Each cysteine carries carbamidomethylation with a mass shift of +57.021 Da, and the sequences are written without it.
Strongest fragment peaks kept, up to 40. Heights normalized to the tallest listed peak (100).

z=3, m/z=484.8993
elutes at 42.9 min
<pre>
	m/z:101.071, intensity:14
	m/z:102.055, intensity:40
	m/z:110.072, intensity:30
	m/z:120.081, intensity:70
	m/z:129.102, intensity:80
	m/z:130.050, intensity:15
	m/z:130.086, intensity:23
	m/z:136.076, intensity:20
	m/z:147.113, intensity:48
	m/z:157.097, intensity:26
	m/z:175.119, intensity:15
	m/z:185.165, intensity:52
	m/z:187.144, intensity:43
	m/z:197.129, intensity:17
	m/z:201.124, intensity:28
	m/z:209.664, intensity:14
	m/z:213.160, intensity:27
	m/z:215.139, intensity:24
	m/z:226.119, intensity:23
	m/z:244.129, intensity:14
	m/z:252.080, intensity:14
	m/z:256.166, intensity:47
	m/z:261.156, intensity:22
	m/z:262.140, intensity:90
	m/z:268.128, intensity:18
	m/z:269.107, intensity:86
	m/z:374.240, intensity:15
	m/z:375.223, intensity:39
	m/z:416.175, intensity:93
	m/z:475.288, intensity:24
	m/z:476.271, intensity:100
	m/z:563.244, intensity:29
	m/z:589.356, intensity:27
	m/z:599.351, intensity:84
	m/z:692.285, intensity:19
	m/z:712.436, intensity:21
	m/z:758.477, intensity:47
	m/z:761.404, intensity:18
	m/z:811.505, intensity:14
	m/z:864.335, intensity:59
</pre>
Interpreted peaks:
mz,ion
102.055,imm E
110.072,imm H
120.081,imm F
129.102,y1-H2O
130.086,y1-NH3
147.113,y1
187.144,int IT-CO
197.129,int IT-H2O
215.139,int IT
244.129,y2-H2O
262.140,y2
269.107,b2
375.223,y3
416.175,b3
476.271,y4
563.244,b4
589.356,y5
692.285,b5
761.404,y7
864.335,b7
Top hit: MHFFEGDITIN(deam)K (0.95)
Modifications: deamidation on N11; Molecular formula: C66H97N15O20S; Calculated monoisotopic mass: 1451.6755 Da; Mass error: +0.4 ppm; Bonds covered: 9 of 11

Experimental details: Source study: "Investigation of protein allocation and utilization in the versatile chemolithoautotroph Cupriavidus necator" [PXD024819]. Species of origin: Cupriavidus necator H16. Proteins were cut into peptides with trypsin. Mass spectrometer Q Exactive HF, fragmentation HCD.